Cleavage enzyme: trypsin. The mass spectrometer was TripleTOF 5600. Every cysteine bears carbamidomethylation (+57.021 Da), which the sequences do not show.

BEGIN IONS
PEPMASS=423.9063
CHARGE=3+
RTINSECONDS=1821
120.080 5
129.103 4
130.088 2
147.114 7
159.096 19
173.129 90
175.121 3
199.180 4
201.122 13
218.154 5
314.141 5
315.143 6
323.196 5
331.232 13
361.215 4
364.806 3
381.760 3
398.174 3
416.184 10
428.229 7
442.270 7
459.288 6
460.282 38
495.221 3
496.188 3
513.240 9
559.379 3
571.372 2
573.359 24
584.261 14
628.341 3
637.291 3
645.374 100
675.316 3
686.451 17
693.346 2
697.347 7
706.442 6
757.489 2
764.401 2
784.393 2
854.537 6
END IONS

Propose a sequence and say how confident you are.
SVNDPAIIEIAK (confidence 0.99)

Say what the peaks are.
129.103 y1-H2O+, 130.088 y1-NH3+, 147.114 y1+, 201.122 y2-NH3+, 218.154 y2+, 331.232 y3+, 398.174 b4-H2O+, 416.184 b4+, 442.270 y4-H2O+, 460.282 y4+, 495.221 b5-H2O+, 513.240 b5+, 573.359 y5+, 584.261 b6+, 686.451 y6+, 697.347 b7+, 757.489 y7+, 854.537 y8+

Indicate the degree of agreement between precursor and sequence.
By calculation the m/z is 423.9065, which means an error of -0.4 ppm.

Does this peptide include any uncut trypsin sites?
No missed sites.

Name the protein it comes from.
Phloem filament protein (E6C27_scaffold139G001800, A0A5A7SJV3), residues 49 to 60 (not unique: other genes encoding it, 1).